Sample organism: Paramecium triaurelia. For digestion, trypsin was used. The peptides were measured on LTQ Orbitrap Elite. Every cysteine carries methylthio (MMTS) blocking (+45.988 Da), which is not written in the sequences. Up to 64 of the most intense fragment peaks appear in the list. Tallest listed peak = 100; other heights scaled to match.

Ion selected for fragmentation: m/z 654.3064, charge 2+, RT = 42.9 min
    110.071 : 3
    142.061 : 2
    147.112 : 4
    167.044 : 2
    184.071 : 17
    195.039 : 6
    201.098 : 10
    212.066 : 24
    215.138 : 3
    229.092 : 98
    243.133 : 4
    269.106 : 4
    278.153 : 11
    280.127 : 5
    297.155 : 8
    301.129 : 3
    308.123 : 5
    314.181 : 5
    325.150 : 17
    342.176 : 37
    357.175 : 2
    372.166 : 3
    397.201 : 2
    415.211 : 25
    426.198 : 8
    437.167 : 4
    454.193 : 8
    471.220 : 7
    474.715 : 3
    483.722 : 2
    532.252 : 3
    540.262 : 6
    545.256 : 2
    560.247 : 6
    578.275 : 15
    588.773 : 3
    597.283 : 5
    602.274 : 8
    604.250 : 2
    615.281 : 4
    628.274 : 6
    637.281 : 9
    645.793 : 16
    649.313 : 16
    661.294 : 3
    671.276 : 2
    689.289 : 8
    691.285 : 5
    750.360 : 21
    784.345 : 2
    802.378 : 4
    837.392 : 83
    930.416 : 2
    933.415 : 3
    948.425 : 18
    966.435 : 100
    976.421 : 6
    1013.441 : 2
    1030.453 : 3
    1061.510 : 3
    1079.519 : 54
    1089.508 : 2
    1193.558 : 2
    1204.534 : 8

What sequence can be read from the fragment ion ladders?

In neutral form, the 2+ precursor at m/z 654.3064 has a mass of 1306.598 Da.

y fragments, read from the C-terminus, starting with one water and one proton (19.018):
y1 147.112: +128.094 = K
y2 278.153: +131.041 = M
y3 415.211: +137.058 = H
y4 578.275: +163.064 = Y
y5 649.313: +71.038 = A
y6 750.360: +101.047 = T
y7 837.392: +87.032 = S
y8 966.435: +129.043 = E
y9 1079.519: +113.084 = L/I
y10 1193.558: +114.039 = N
Remaining mass between the last y ion and MH+: 114.05 = N

b series, read from the N-terminus, beginning at a proton (1.007):
b2 229.092: +228.085 = a gap that fits M + P, or N + N (order open)
b3 342.176: +113.084 = L/I
b4 471.220: +129.044 = E
b? 1030.453: +559.233 = residues not identified by this step
Final b -> MH+ less water: 259.14 = a gap that fits K + M (order open)

The match is the peptide NNLESTAYHMK. Its calculated mass is 1306.598 Da. Note that the steps do not separate L from I.

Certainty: 0.99
Annotated peaks: 147.112 -> y1 +K; 278.153 -> y2 +M; 415.211 -> y3 +H; 578.275 -> y4 +Y; 649.313 -> y5 +A; 750.360 -> y6 +T; 837.392 -> y7 +S; 966.435 -> y8 +E; 483.722 -> y8²⁺; 1079.519 -> y9 +L; 540.262 -> y9²⁺; 1193.558 -> y10 +N; 597.283 -> y10²⁺; 229.092 -> b2 +NN; 342.176 -> b3 +L; 471.220 -> b4 +E; 1030.453 -> b9; 397.201 -> y3-H2O; 948.425 -> y8-H2O; 474.715 -> y8-H2O²⁺; 1061.510 -> y9-H2O; 588.773 -> y10-NH3²⁺; 212.066 -> b2-NH3; 325.150 -> b3-NH3; 454.193 -> b4-NH3; 1013.441 -> b9-NH3; 201.098 -> a2; 314.181 -> a3; 645.793 -> precursor-NH3²⁺; 215.138 -> int(LE-CO); 243.133 -> int(LE); 269.106 -> int(HM); 301.129 -> int(YH); 357.175 -> int(NLE); 372.166 -> int(AYH); 110.071 -> imm H